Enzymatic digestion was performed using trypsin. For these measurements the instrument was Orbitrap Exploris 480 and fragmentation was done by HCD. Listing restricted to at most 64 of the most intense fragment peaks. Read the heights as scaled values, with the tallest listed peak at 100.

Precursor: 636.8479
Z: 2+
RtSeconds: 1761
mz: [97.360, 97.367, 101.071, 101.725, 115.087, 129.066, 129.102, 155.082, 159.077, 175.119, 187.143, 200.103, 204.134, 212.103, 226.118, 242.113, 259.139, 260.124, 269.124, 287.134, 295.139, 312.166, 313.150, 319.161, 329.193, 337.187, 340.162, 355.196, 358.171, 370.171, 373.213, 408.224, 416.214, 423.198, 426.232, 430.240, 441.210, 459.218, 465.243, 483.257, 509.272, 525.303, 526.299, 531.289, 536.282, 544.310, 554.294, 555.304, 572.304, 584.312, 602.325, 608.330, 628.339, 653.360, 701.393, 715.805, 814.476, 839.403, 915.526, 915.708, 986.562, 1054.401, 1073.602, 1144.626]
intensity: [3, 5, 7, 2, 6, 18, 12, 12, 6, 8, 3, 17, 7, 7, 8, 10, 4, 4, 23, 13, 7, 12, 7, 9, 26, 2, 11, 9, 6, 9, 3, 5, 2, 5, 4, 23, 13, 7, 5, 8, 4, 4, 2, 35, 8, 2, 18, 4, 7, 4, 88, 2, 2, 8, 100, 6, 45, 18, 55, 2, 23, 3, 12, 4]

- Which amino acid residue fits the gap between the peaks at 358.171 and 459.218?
  Gap of 101.047 observed, consistent with residue mass 101.048 for threonine (T).

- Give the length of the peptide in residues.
  Peptide length = 14 residues.

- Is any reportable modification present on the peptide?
  The answer is no.

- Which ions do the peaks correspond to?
  a2 101.071, b2 129.066, internal PG 155.082, internal AS 159.077, y1 175.119, b3 200.103, internal SAT-H2O 242.113, a4 259.139, internal SAT 260.124, b4-H2O 269.124, b4 287.134, y3-NH3 312.166, y3 329.193, b5-H2O 340.162, b5 358.171, y4 430.240, b6-H2O 441.210, b6 459.218, y5 531.289, a7 544.310, b7-H2O 554.294, b7 572.304, y6-H2O 584.312, y6 602.325, precursor-NH3++ 628.339, b8-H2O 653.360, y7 701.393, y8 814.476, y9 915.526, y10 986.562, y11 1073.602, y12 1144.626

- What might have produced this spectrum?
  GAASATLVATTPGR (prob. 0.99)

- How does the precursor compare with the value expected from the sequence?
  Against the calculated m/z of 636.8490, the error is -1.7 ppm.

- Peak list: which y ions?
  y1, y3, y4, y5, y6, y7, y8, y9, y10, y11 and y12.

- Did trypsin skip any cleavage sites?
  Missed cleavages: none.